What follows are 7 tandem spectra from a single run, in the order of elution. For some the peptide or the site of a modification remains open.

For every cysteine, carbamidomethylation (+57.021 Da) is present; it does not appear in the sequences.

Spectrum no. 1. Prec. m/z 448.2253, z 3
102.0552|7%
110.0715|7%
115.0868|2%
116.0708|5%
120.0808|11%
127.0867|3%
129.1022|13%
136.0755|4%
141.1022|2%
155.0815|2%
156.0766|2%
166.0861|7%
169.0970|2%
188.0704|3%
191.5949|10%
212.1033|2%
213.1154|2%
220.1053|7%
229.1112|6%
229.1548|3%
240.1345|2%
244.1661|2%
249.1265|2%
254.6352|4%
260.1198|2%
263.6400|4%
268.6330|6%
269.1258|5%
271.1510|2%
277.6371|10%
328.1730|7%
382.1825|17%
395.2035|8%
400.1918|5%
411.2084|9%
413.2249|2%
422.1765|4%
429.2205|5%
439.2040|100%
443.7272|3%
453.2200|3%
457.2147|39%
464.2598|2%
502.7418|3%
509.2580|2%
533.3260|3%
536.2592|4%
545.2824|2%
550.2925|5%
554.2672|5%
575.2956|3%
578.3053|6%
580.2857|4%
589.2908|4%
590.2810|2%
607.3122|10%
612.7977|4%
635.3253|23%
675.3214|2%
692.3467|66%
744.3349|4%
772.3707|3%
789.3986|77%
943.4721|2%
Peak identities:
* 102.0552 = a1+
* 120.0808 = Imm-F
* 127.0867 = GP-CO internal
* 155.0815 = GP internal
* 166.0861 = y1+
* 191.5949 = b3-H2O++
* 212.1033 = PGG internal
* 220.1053 = b4-H2O++
* 229.1112 = b4++
* 268.6330 = b5-H2O++
* 269.1258 = b5-NH3++
* 271.1510 = NR internal
* 277.6371 = b5++
* 328.1730 = NRG internal
* 382.1825 = b3-H2O+
* 395.2035 = y8++
* 400.1918 = b3+
* 413.2249 = GGNR[+28.0313] internal
* 429.2205 = a4+
* 439.2040 = b4-H2O+
* 443.7272 = y9++
* 457.2147 = b4+
* 464.2598 = y4+
* 536.2592 = b5-H2O+
* 550.2925 = y11++
* 554.2672 = b5+
* 578.3053 = y5+
* 580.2857 = b12-H2O++
* 589.2908 = b12++
* 607.3122 = y12++
* 635.3253 = y6+
* 675.3214 = y7-NH3+
* 692.3467 = y7+
* 772.3707 = y8-NH3+
* 789.3986 = y8+
* 943.4721 = y10+
Candidate: ENRGPPGGNR[+28.0313]GGF
Confidence in the match: 85%
Competing matches: none of these 15%
Chemical formula: C56H87N21O18

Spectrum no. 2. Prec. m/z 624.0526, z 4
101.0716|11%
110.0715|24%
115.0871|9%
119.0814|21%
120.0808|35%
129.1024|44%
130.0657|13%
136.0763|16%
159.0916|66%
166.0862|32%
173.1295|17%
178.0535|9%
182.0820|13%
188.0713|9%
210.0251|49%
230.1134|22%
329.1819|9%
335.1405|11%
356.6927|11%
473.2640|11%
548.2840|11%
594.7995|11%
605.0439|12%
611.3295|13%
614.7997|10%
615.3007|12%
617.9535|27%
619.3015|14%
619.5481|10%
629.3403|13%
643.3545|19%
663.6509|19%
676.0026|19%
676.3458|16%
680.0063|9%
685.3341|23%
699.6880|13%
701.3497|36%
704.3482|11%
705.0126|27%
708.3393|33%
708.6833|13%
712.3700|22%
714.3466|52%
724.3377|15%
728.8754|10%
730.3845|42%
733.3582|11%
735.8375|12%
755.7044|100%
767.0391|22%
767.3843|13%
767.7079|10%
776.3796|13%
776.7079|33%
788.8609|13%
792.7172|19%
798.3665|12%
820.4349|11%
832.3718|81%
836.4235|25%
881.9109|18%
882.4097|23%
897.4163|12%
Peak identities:
* 101.0716 = Imm-Q
* 110.0715 = Imm-H
* 120.0808 = Imm-F
* 159.0916 = Imm-W
* 166.0862 = y1+
* 356.6927 = b8-H2O++
* 611.3295 = b7-H2O+
* 614.7997 = b13-NH3++
* 615.3007 = y9-H2O++
* 619.3015 = precursor-H2O++++
* 619.5481 = precursor-NH3++++
* 629.3403 = b7+
* 685.3341 = b19+++
* 712.3700 = b8-H2O+
* 714.3466 = b20+++
* 724.3377 = y11++
* 730.3845 = b8+
* 776.3796 = b21+++
* 776.7079 = b21+++ 13C
* 788.8609 = y12++
* 832.3718 = y13++
* 881.9109 = y14++
* 882.4097 = y14++ 13C
Candidate: LARGSGSTVSEAECRRAQHSWF picked at isotope +1
Confidence in the match: 90%
Chemical formula: C104H162N36O34S; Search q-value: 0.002

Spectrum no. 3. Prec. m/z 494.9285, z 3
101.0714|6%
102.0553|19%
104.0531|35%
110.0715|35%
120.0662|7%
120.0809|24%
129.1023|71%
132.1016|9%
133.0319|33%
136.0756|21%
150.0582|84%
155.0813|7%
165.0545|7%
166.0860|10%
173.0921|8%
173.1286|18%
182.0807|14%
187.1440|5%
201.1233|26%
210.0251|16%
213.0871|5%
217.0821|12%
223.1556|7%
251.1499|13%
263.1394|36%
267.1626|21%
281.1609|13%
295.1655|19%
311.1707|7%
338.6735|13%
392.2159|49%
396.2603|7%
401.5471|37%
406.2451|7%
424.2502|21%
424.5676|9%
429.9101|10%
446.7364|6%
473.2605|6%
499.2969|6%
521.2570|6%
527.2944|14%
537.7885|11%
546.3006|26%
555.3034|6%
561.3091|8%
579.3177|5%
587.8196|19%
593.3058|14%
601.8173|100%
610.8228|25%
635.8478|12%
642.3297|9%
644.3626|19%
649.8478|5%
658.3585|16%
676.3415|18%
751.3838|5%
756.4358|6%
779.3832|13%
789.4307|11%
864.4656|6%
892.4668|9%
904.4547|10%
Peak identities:
* 101.0714 = Imm-Q
* 102.0553 = a1+
* 104.0531 = Imm-M
* 110.0715 = Imm-H
* 150.0582 = y1+
* 173.0921 = a2+
* 223.1556 = IH-CO internal
* 251.1499 = IH internal
* 263.1394 = y2+
* 281.1609 = b5-H2O++
* 311.1707 = b3-H2O+
* 338.6735 = y5++
* 424.2502 = b4-H2O+
* 473.2605 = b8-H2O++
* 521.2570 = y8++
* 527.2944 = LREQ internal
* 537.7885 = b9-H2O++
* 561.3091 = b5-H2O+
* 579.3177 = b5+
* 601.8173 = b10-H2O++
* 610.8228 = b10++
* 658.3585 = b11-H2O++
* 676.3415 = y5+
* 789.4307 = y6+
* 904.4547 = y7+
Candidate: EAKIHDLREQLM
Confidence in the match: 99%
Chemical formula: C63H107N19O20S; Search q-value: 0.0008

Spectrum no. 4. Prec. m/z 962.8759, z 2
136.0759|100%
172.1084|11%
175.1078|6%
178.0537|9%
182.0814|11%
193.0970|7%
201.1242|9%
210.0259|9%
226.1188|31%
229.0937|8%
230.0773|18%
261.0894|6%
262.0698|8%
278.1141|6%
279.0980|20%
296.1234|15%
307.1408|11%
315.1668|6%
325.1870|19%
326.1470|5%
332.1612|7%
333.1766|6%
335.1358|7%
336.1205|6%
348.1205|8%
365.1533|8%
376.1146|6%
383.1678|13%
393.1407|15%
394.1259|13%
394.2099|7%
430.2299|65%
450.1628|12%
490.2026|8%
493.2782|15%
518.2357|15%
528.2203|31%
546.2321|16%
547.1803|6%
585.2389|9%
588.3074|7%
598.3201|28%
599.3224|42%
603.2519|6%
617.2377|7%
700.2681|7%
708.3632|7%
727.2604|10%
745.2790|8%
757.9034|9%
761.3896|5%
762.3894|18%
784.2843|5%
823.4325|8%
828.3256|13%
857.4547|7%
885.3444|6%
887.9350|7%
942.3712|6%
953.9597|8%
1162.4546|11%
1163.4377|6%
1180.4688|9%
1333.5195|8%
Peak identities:
* 136.0759 = Imm-Y
* 182.0814 = y1+
* 229.0937 = b4+
* 230.0773 = DN internal
* 278.1141 = y2-H2O+
* 279.0980 = y2-NH3+
* 296.1234 = y2+
* 326.1470 = b5+
* 335.1358 = GGGY internal
* 336.1205 = YGN[+0.9840] internal
* 365.1533 = b6-H2O+
* 383.1678 = b6+
* 393.1407 = y3-H2O+
* 394.1259 = y3-NH3+
* 450.1628 = GYDN internal
* 518.2357 = a7+
* 528.2203 = b7-H2O+
* 546.2321 = b7+
* 585.2389 = b8-H2O+
* 603.2519 = b8+
* 700.2681 = b9-H2O+
* 745.2790 = y7+
* 828.3256 = b10-H2O+
* 885.3444 = b11-H2O+
* 942.3712 = b12-H2O+
* 1162.4546 = b14-H2O+
* 1163.4377 = b14-NH3+
* 1180.4688 = b14+
* 1333.5195 = b17-H2O+
Candidate: GGGGPGYGN[+0.9840]QGGGYGGGYDNY
Confidence in the match: 70%
Competing matches: GGGGPGYGNQ[+0.9840]GGGYGGGYDNY 15%; none of these 15%
These differ only in where the modification sits.

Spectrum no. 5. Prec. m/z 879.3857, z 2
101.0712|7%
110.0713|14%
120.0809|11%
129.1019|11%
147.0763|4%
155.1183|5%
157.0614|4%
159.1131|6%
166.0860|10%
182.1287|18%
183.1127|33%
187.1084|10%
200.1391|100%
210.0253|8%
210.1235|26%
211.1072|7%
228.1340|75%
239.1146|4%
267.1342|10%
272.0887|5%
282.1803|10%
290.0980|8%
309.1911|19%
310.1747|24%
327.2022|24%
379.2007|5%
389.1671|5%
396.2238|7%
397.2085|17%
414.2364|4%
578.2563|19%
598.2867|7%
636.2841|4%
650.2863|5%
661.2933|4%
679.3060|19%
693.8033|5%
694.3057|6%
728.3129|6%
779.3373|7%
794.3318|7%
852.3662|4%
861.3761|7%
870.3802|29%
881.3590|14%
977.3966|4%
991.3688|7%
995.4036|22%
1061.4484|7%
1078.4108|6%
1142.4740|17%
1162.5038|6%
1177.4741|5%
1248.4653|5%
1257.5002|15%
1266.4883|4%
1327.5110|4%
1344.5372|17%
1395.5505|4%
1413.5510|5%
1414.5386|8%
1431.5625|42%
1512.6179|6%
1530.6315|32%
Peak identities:
* 101.0712 = a1+
* 110.0713 = Imm-H
* 120.0809 = Imm-F
* 159.1131 = VS-CO internal
* 166.0860 = y1+
* 187.1084 = VS internal
* 200.1391 = a2+
* 210.1235 = b2-H2O+
* 211.1072 = b2-NH3+
* 228.1340 = b2+
* 239.1146 = TH internal
* 267.1342 = y2+
* 272.0887 = SSD-H2O internal
* 290.0980 = SSD internal
* 309.1911 = b3-H2O+
* 310.1747 = b3-NH3+
* 327.2022 = b3+
* 389.1671 = VSSD internal
* 396.2238 = b4-H2O+
* 397.2085 = b4-NH3+
* 414.2364 = b4+
* 578.2563 = y5+
* 598.2867 = b6-H2O+
* 650.2863 = b12-H2O++
* 661.2933 = y6-H2O+
* 679.3060 = y6+
* 693.8033 = b13-H2O++
* 694.3057 = b13-H2O++ 13C
* 794.3318 = y7+
* 870.3802 = precursor-H2O++
* 881.3590 = y8+
* 977.3966 = y9-H2O+
* 995.4036 = y9+
* 1061.4484 = b10-H2O+
* 1142.4740 = y10+
* 1162.5038 = b11-H2O+
* 1257.5002 = y11+
* 1327.5110 = y12-NH3+
* 1344.5372 = y12+
* 1413.5510 = y13-H2O+
* 1414.5386 = y13-NH3+
* 1431.5625 = y13+
* 1512.6179 = y14-H2O+
* 1530.6315 = y14+
Candidate: QVVSSDFNSDTHSSTF
Confidence in the match: 99%
Chemical formula: C74H108N20O30; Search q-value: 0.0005

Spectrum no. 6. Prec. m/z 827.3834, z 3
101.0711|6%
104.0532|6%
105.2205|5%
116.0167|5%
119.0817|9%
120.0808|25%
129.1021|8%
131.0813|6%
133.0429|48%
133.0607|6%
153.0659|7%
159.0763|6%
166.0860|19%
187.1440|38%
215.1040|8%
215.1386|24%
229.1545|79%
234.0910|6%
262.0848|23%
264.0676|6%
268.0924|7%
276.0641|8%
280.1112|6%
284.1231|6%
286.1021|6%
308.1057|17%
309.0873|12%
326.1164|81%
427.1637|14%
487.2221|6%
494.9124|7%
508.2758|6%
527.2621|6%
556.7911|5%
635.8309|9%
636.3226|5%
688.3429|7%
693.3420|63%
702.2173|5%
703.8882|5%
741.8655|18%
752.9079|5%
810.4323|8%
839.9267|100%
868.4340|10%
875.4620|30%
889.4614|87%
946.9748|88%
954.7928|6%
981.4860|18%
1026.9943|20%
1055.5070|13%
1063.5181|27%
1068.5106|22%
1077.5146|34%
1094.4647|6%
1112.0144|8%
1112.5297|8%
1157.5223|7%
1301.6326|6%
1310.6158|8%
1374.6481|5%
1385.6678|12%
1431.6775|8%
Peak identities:
* 101.0711 = Imm-Q
* 120.0808 = Imm-F
* 131.0813 = a2+
* 133.0429 = Imm-C(cam)
* 159.0763 = b2+
* 166.0860 = y1+
* 215.1040 = VD internal
* 234.0910 = CT-CO internal
* 262.0848 = CT internal
* 276.0641 = DC internal
* 308.1057 = y2-H2O+
* 326.1164 = y2+
* 427.1637 = y3+
* 487.2221 = b5+
* 508.2758 = PPVVD internal
* 635.8309 = b12++
* 693.3420 = b13++
* 702.2173 = y5+
* 741.8655 = b14++
* 839.9267 = b16++
* 889.4614 = b17++
* 946.9748 = b18++
* 1026.9943 = b19++
* 1068.5106 = b20-H2O++
* 1077.5146 = b20++
* 1094.4647 = y9+
* 1157.5223 = b21++
* 1385.6678 = b13+
Candidate: SADGRPVTTQTRDPPVVDCTCF picked at isotope +1
Confidence in the match: 99%
Chemical formula: C102H163N31O37S2; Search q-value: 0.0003

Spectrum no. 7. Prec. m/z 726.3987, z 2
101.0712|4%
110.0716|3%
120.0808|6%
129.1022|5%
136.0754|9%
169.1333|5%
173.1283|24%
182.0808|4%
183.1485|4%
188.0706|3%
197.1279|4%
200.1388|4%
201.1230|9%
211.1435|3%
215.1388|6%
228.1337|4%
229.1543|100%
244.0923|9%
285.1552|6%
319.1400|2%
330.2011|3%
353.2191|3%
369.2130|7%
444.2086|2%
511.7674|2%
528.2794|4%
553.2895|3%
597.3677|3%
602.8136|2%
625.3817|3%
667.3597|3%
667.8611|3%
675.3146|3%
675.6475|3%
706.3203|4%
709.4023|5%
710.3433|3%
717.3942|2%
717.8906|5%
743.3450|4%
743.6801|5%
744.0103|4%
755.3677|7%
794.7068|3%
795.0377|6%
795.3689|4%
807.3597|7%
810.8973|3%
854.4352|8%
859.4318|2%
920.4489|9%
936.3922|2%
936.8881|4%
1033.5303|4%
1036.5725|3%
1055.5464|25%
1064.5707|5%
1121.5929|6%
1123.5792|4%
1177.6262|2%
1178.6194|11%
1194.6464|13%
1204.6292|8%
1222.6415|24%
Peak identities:
* 169.1333 = a2+
* 197.1279 = b2+
* 211.1435 = y2-H2O+
* 229.1543 = y2+
* 330.2011 = y3+
* 369.2130 = y4-H2O+
* 602.8136 = b12-H2O++
* 667.3597 = y13-H2O++
* 667.8611 = y13-H2O++ 13C
* 755.3677 = b7+
* 854.4352 = b8+
* 1036.5725 = a10+
* 1064.5707 = b10+
* 1121.5929 = b11+
* 1194.6464 = a12+
* 1204.6292 = b12-H2O+
* 1222.6415 = b12+
Candidate: VPEGTRDVPLGTPL picked at isotope +1
Confidence in the match: 90%
Chemical formula: C64H107N17O21; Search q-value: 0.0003

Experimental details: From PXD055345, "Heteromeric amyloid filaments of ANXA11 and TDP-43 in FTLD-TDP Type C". Sample from Homo sapiens. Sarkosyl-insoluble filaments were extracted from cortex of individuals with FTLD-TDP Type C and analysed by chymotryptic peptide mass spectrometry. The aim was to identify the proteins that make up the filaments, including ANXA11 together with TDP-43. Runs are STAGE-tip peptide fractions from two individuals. Protease: chymotrypsin. Instrument: Q Exactive Plus, HCD.